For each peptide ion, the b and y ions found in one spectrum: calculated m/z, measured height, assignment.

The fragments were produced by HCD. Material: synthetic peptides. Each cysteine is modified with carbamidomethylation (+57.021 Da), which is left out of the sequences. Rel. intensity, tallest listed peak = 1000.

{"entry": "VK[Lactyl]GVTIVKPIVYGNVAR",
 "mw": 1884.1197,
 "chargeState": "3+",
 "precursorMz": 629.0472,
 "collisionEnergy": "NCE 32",
 "peak_list": [[175.12, 1000, "y(1)"], [246.16, 119, "y(2)"], [300.19, 629, "b(2)"], [345.22, 70, "y(3)"], [357.21, 426, "b(3)"], [385.24, 74, "b(7)^2+"], [389.71, 32, "y(7)^2+"], [456.28, 75, "b(4)"], [494.78, 67, "y(9)^2+"], [497.82, 28, "b(9)^2+"], [516.29, 337, "y(5)"], [557.33, 90, "b(5)"], [558.83, 155, "y(10)^2+"], [664.91, 13, "y(12)^2+"], [670.41, 59, "b(6)"], [679.35, 269, "y(6)"], [715.43, 162, "y(13)^2+"], [764.96, 39, "y(14)^2+"], [769.48, 5, "b(7)"], [778.42, 247, "y(7)"], [793.47, 392, "y(15)^2+"], [891.50, 101, "y(8)"], [893.53, 144, "y(16)^2+"], [988.56, 868, "y(9)"], [1116.65, 89, "y(10)"], [1206.78, 11, "b(11)"], [1215.72, 48, "y(11)"], [1369.85, 6, "b(12)"]]}

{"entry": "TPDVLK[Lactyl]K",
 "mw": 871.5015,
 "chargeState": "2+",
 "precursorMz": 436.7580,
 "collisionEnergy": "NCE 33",
 "peak_list": [[147.11, 107, "y(1)"], [199.11, 115, "b(2)"], [280.19, 3, "y(4)^2+"], [314.13, 97, "b(3)"], [347.23, 459, "y(2)"], [386.23, 1000, "y(6)^2+"], [413.20, 38, "b(4)"], [460.31, 356, "y(3)"], [526.29, 14, "b(5)"], [559.38, 353, "y(4)"], [674.41, 729, "y(5)"], [726.40, 2, "b(6)"], [771.46, 194, "y(6)"]]}

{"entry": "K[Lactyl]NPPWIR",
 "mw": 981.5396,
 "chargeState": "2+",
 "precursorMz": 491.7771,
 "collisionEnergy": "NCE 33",
 "peak_list": [[175.12, 105, "y(1)"], [286.17, 61, "y(4)^2+"], [288.20, 21, "y(2)"], [315.17, 181, "b(2)"], [334.70, 324, "y(5)^2+"], [348.18, 3, "b(5)^2+"], [391.72, 10, "y(6)^2+"], [412.22, 15, "b(3)"], [474.28, 37, "y(3)"], [509.27, 11, "b(4)"], [571.34, 240, "y(4)"], [668.39, 1000, "y(5)"], [782.43, 125, "y(6)"]]}

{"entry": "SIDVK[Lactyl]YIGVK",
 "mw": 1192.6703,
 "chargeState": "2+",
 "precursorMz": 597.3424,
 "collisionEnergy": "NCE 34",
 "peak_list": [[147.11, 507, "y(1)"], [201.12, 1000, "b(2)"], [246.18, 50, "y(2)"], [303.20, 315, "y(3)"], [308.17, 86, "b(5)^2+"], [316.15, 341, "b(3)"], [390.24, 59, "y(6)^2+"], [415.22, 404, "b(4)"], [416.29, 182, "y(4)"], [579.35, 260, "y(5)"], [779.47, 429, "y(6)"], [878.53, 178, "y(7)"], [993.56, 844, "y(8)"]]}

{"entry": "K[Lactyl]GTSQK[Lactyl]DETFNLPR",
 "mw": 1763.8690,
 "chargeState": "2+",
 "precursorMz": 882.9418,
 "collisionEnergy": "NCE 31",
 "peak_list": [[175.12, 192, "y(1)"], [258.14, 432, "b(2)"], [272.17, 1000, "y(2)"], [359.19, 648, "b(3)"], [385.26, 223, "y(3)"], [446.22, 79, "b(4)"], [499.30, 313, "y(4)"], [574.28, 139, "b(5)"], [596.30, 36, "y(9)^2+"], [646.37, 239, "y(5)"], [660.33, 17, "y(10)^2+"], [703.85, 8, "y(11)^2+"], [747.36, 7, "b(12)^2+"], [747.41, 286, "y(6)"], [754.37, 2, "y(12)^2+"], [774.40, 75, "b(6)"], [782.88, 6, "y(13)^2+"], [876.46, 312, "y(7)"], [889.43, 46, "b(7)"], [991.48, 658, "y(8)"], [1018.47, 24, "b(8)"], [1119.52, 20, "b(9)"], [1191.60, 625, "y(9)"], [1266.58, 22, "b(10)"], [1319.66, 222, "y(10)"], [1380.63, 33, "b(11)"], [1406.69, 313, "y(11)"], [1493.71, 24, "b(12)"], [1507.74, 93, "y(12)"], [1564.76, 120, "y(13)"]]}

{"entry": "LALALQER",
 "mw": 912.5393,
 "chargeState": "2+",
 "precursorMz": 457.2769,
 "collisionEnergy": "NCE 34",
 "peak_list": [[175.12, 951, "y(1)"], [185.13, 142, "b(2)"], [298.21, 163, "b(3)"], [304.16, 94, "y(2)"], [369.25, 33, "b(4)"], [432.22, 224, "y(3)"], [545.30, 420, "y(4)"], [616.34, 905, "y(5)"], [800.46, 1000, "y(7)"]]}

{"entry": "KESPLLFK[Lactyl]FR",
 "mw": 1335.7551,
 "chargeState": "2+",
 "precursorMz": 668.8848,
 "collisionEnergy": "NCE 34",
 "peak_list": [[175.12, 126, "y(1)"], [258.14, 157, "b(2)"], [322.19, 56, "y(2)"], [345.18, 182, "b(3)"], [391.73, 4, "y(5)^2+"], [442.23, 13, "b(4)"], [448.27, 6, "y(6)^2+"], [496.80, 61, "y(7)^2+"], [522.30, 125, "y(3)"], [540.32, 37, "y(8)^2+"], [555.31, 19, "b(5)"], [668.40, 28, "b(6)"], [669.37, 583, "y(4)"], [782.46, 347, "y(5)"], [815.47, 16, "b(7)"], [895.54, 184, "y(6)"], [992.59, 979, "y(7)"], [1015.58, 9, "b(8)"], [1079.62, 1000, "y(8)"], [1162.65, 5, "b(9)"], [1208.67, 543, "y(9)"]]}

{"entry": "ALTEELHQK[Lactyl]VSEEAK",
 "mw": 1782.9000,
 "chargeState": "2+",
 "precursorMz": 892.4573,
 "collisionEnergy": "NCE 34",
 "peak_list": [[147.11, 959, "y(1)"], [185.13, 497, "b(2)"], [218.15, 893, "y(2)"], [286.18, 254, "b(3)"], [347.19, 335, "y(3)"], [544.26, 466, "b(5)"], [563.27, 749, "y(5)"], [662.34, 328, "y(6)"], [685.35, 249, "y(11)^2+"], [794.40, 427, "b(7)"], [800.40, 383, "y(13)^2+"], [862.45, 527, "y(7)"], [922.46, 381, "b(8)"], [990.51, 362, "y(8)"], [1122.58, 573, "b(9)"], [1127.57, 1000, "y(9)"], [1221.65, 526, "b(10)"], [1566.76, 352, "b(13)"]]}

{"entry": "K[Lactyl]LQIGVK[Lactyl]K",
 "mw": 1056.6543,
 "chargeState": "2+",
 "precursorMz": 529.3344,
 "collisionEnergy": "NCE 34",
 "peak_list": [[147.11, 200, "y(1)"], [314.21, 636, "b(2)"], [347.23, 945, "y(2)"], [442.27, 565, "b(3)"], [446.30, 115, "y(3)"], [503.32, 1000, "y(4)"], [555.35, 54, "b(4)"], [612.37, 28, "b(5)"], [616.40, 744, "y(5)"], [711.44, 44, "b(6)"], [744.46, 855, "y(6)"], [857.55, 510, "y(7)"]]}

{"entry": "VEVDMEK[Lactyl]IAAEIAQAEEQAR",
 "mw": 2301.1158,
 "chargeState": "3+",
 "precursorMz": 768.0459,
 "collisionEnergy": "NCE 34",
 "peak_list": [[175.12, 245, "y(1)"], [229.12, 378, "b(2)"], [246.16, 91, "y(2)"], [328.19, 60, "b(3)"], [374.21, 146, "y(3)"], [416.20, 27, "y(7)^2+"], [443.21, 51, "b(4)"], [452.21, 103, "b(7)^2+"], [503.26, 255, "y(4)"], [508.75, 68, "b(8)^2+"], [544.27, 81, "b(9)^2+"], [574.25, 44, "b(5)"], [632.30, 449, "y(5)"], [700.36, 39, "y(13)^2+"], [703.34, 722, "y(6)"], [831.40, 702, "y(7)"], [902.43, 1000, "y(8)"], [903.41, 611, "b(7)"], [930.46, 42, "y(16)^2+"], [1015.52, 276, "y(9)"], [1016.50, 262, "b(8)"], [1087.53, 107, "b(9)"], [1144.56, 159, "y(10)"], [1158.57, 85, "b(10)"], [1215.60, 201, "y(11)"], [1286.63, 185, "y(12)"], [1287.61, 200, "b(11)"], [1399.72, 40, "y(13)"]]}

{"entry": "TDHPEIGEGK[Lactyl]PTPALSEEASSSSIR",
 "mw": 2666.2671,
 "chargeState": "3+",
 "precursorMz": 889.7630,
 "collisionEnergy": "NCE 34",
 "peak_list": [[175.12, 222, "y(1)"], [217.08, 55, "b(2)"], [288.20, 41, "y(2)"], [354.14, 218, "b(3)"], [375.24, 58, "y(3)"], [462.27, 119, "y(4)"], [549.30, 194, "y(5)"], [568.76, 80, "b(10)^2+"], [580.24, 183, "b(5)"], [617.29, 33, "b(11)^2+"], [636.33, 308, "y(6)"], [667.33, 314, "y(13)^2+"], [693.32, 277, "b(6)"], [707.37, 415, "y(7)"], [717.86, 33, "y(14)^2+"], [751.86, 27, "b(14)^2+"], [766.38, 24, "y(15)^2+"], [836.41, 429, "y(8)"], [879.38, 169, "b(8)"], [936.41, 187, "b(9)"], [965.45, 349, "y(9)"], [1052.49, 982, "y(10)"], [1136.52, 925, "b(10)"], [1165.57, 504, "y(11)"], [1236.61, 204, "y(12)"], [1333.66, 1000, "y(13)"], [1434.71, 71, "y(14)"], [1502.71, 43, "b(14)"], [1531.76, 310, "y(15)"]]}

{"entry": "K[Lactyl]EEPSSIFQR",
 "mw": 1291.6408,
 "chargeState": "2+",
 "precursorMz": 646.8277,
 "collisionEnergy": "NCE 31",
 "peak_list": [[175.12, 532, "y(1)"], [303.18, 112, "y(2)"], [330.17, 527, "b(2)"], [417.73, 60, "y(7)^2+"], [450.25, 181, "y(3)"], [459.21, 419, "b(3)"], [546.77, 7, "y(9)^2+"], [563.33, 72, "y(4)"], [643.29, 12, "b(5)"], [650.36, 58, "y(5)"], [730.33, 12, "b(6)"], [737.39, 107, "y(6)"], [834.45, 1000, "y(7)"], [843.41, 10, "b(7)"], [963.49, 520, "y(8)"], [990.48, 3, "b(8)"], [1092.53, 117, "y(9)"], [1118.54, 12, "b(9)"]]}

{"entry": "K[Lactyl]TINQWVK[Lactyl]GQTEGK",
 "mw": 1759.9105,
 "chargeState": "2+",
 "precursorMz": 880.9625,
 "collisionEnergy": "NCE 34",
 "peak_list": [[147.11, 115, "y(1)"], [204.13, 377, "y(2)"], [302.17, 496, "b(2)"], [333.18, 147, "y(3)"], [415.26, 215, "b(3)"], [434.22, 346, "y(4)"], [529.30, 136, "b(4)"], [562.28, 94, "y(5)"], [619.30, 1000, "y(6)"], [657.36, 186, "b(5)"], [819.42, 998, "y(7)"], [843.44, 57, "b(6)"], [918.49, 624, "y(8)"], [942.50, 56, "b(7)"], [1104.57, 631, "y(9)"], [1142.62, 28, "b(8)"], [1232.63, 183, "y(10)"], [1346.67, 388, "y(11)"], [1459.75, 173, "y(12)"], [1560.80, 70, "y(13)"]]}

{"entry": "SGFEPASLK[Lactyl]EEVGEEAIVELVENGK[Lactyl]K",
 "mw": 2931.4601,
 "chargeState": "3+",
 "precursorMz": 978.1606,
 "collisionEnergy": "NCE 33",
 "peak_list": [[147.11, 158, "y(1)"], [292.13, 345, "b(3)"], [347.23, 161, "y(2)"], [404.25, 336, "y(3)"], [421.17, 472, "b(4)"], [495.25, 27, "b(9)^2+"], [518.22, 31, "b(5)"], [518.29, 457, "y(4)"], [589.26, 215, "b(6)"], [624.29, 23, "b(11)^2+"], [647.34, 688, "y(5)"], [673.83, 52, "b(12)^2+"], [676.29, 125, "b(7)"], [702.34, 23, "b(13)^2+"], [746.40, 756, "y(6)"], [766.86, 26, "b(14)^2+"], [789.38, 291, "b(8)"], [831.38, 39, "b(15)^2+"], [843.45, 31, "y(15)^2+"], [859.49, 558, "y(7)"], [866.90, 77, "b(16)^2+"], [972.49, 97, "y(17)^2+"], [988.53, 842, "y(8)"], [1087.60, 1000, "y(9)"], [1118.54, 149, "b(10)"], [1200.68, 296, "y(10)"], [1247.58, 259, "b(11)"], [1271.72, 139, "y(11)"], [1346.65, 318, "b(12)"], [1400.76, 60, "y(12)"], [1403.67, 48, "b(13)"], [1529.81, 28, "y(13)"], [1532.71, 68, "b(14)"], [1586.83, 96, "y(14)"], [1661.75, 25, "b(15)"], [1685.90, 33, "y(15)"], [1732.79, 97, "b(16)"]]}